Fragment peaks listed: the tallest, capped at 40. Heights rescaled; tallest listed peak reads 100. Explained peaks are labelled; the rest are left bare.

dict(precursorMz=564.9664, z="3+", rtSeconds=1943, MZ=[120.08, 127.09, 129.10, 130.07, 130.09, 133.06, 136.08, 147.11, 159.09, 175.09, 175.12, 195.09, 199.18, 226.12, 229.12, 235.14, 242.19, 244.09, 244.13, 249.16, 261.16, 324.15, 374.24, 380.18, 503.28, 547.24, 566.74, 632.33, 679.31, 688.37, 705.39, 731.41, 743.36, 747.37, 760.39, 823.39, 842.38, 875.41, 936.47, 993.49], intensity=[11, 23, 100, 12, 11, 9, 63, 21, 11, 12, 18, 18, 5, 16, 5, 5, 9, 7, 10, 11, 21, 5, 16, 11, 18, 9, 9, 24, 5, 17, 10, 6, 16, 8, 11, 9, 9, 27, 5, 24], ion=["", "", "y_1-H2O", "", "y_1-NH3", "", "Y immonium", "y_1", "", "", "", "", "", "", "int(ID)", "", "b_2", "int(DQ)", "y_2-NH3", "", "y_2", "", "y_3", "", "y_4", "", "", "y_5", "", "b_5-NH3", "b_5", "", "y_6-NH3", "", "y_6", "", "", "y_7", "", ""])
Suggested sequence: IKEK[Carbamyl]YIDQEELNK (confidence 80%); or anything else (confidence 20%)
Precursor neutral mass: 1691.877 Da

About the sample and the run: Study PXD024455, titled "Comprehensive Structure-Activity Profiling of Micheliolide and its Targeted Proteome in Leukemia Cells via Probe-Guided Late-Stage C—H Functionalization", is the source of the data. The material is from Homo sapiens. Recorded for this sample: strain: M9-ENL1; material: cell lysate; extract: neutravidin pull-down with biotinylated micheliolide probe. The enzyme used for digestion was trypsin. Note that the data were acquired on Q Exactive Plus with HCD fragmentation.